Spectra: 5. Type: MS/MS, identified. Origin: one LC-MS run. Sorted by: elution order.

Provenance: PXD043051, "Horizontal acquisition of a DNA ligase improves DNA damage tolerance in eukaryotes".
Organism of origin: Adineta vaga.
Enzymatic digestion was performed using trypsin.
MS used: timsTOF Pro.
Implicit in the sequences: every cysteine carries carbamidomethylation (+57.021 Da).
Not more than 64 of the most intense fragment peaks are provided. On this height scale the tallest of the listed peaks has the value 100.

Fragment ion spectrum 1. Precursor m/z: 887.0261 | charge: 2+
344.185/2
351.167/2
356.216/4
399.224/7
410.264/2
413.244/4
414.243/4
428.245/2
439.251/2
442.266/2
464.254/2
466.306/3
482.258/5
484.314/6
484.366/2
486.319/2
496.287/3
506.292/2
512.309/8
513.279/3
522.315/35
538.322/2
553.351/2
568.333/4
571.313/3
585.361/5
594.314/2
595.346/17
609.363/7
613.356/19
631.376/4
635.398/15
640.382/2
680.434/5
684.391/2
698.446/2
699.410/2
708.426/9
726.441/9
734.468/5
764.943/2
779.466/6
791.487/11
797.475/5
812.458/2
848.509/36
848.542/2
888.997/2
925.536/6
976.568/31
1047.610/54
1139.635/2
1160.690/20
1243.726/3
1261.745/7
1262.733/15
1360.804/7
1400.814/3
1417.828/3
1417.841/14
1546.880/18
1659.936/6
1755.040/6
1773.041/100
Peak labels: y4 at 522.315 | y5 at 635.398 | y6 at 734.468 | y7 at 791.487 | y8 at 848.509 | y9 at 976.568 | y10 at 1047.610 | y11 at 1160.690 | y12 at 1261.745 | y12++ at 631.376 | y13 at 1360.804 | y14 at 1417.828 | y15 at 1546.880 | y16 at 1659.936 | b3 at 356.216 | b4 at 413.244 | b5 at 512.309 | b6 at 613.356 | b7 at 726.441 | b8 at 797.475 | b9 at 925.536 | y12-H2O at 1243.726 | y14-NH3 at 1400.814 | y15-H2O++ at 764.943 | b6-H2O at 595.346 | b7-H2O at 708.426 | b8-H2O at 779.466 | a5 at 484.314 | a6 at 585.361 | a7 at 698.446 | p at 1773.041 | internal LEGV at 399.224
Rank 1: LLEGVTIAQGGVLPHIR
ID confidence: 0.99

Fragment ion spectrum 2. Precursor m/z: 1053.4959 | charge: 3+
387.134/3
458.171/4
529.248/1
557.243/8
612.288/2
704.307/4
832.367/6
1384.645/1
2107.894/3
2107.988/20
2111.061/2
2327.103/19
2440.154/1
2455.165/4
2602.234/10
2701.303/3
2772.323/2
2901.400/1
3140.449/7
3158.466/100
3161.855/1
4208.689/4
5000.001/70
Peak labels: y10++ at 612.288 | y21 at 2327.103 | y22 at 2455.165 | y23 at 2602.234 | y24 at 2701.303 | y25 at 2772.323 | y26 at 2901.400 | b3 at 387.134 | b4 at 458.171 | b5 at 557.243 | b6 at 704.307 | b7 at 832.367 | a5 at 529.248 | p at 3158.466
Rank 1: CPEAVFQPSFLGMETAGIHETTYNSIMK
ID confidence: 0.90

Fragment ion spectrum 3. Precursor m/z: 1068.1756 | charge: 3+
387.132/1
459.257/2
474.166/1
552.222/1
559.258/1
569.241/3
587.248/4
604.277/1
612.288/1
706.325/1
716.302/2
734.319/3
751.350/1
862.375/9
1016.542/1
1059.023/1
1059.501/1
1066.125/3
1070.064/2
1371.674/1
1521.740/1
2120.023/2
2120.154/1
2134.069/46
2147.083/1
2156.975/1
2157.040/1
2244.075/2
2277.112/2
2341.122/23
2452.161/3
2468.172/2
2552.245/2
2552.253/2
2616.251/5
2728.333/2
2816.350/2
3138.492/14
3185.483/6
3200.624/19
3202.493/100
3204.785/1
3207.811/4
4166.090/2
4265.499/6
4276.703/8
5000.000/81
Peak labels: y10++ at 612.288 | y19 at 2157.040 | y20 at 2244.075 | y21 at 2341.122 | y23 at 2616.251 | y25 at 2816.350 | y27++ at 1521.740 | b3 at 387.132 | b4 at 474.166 | b5 at 587.248 | b6 at 734.319 | b7 at 862.375 | y21-CH4SO at 2277.112 | y22-NH3 at 2452.161 | y23-CH4SO at 2552.253 | b5-H2O at 569.241 | b6-H2O at 716.302 | a5 at 559.258 | a6 at 706.325 | p at 3202.493
Rank 1: CPESLFQPSFLGM(+15.99)EVAGIHETTFNSIM(+15.99)K
ID confidence: 0.90

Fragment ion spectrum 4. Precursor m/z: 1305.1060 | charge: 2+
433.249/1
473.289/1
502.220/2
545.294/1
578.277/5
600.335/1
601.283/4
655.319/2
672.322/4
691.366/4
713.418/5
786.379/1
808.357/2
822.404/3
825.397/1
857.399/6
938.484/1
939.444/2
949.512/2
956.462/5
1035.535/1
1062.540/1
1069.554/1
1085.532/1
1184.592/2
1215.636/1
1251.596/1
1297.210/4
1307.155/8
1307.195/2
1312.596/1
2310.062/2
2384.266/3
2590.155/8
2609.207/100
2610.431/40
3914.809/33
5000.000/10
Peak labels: y22 at 2310.062 | b5 at 502.220 | b6 at 601.283 | b7 at 672.322 | b9 at 857.399 | b10 at 956.462 | b11 at 1069.554 | b12 at 1184.592 | b10-NH3 at 939.444 | p at 2609.207
Rank 1: AEVSDVANAVLDNADCIM(+15.99)LSGETAK
ID confidence: 0.90

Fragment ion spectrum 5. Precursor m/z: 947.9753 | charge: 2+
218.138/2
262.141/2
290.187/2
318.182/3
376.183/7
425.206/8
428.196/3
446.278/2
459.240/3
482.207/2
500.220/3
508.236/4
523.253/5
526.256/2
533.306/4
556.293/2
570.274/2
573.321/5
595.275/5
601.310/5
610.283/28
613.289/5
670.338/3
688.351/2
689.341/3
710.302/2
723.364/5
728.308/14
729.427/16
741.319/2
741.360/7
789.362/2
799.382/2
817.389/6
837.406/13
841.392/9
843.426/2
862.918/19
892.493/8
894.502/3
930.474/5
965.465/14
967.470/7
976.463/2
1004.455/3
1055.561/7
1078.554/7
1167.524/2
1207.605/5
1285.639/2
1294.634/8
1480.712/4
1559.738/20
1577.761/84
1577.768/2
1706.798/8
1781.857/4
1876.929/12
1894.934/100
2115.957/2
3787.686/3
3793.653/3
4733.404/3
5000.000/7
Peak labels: y2 at 262.141 | y3 at 376.183 | y4 at 523.253 | y5 at 610.283 | y6 at 723.364 | y7 at 837.406 | y8 at 965.465 | y9 at 1078.554 | y10 at 1207.605 | y11 at 1294.634 | y12 at 1480.712 | y13 at 1577.761 | y14++ at 862.918 | y15 at 1781.857 | b3 at 318.182 | b5 at 601.310 | b6 at 688.351 | b7 at 817.389 | b8 at 930.474 | b11 at 1285.639 | y13-H2O at 1559.738 | y14-H2O at 1706.798 | b6-H2O at 670.338 | b7-H2O at 799.382 | a3 at 290.187 | a5 at 573.321 | p at 1894.934 | internal PWSEIQ at 741.360
Rank 1: IGFPWSEIQNISFNDK
ID confidence: 0.99
Further peaks fit a co-eluting peptide: PSIDISDIYYPVSWIK, charge 2, m/z 948.48; its peaks: y3 at 446.278 | y4 at 533.306 | y6 at 729.427 | y7 at 892.493 | y8 at 1055.561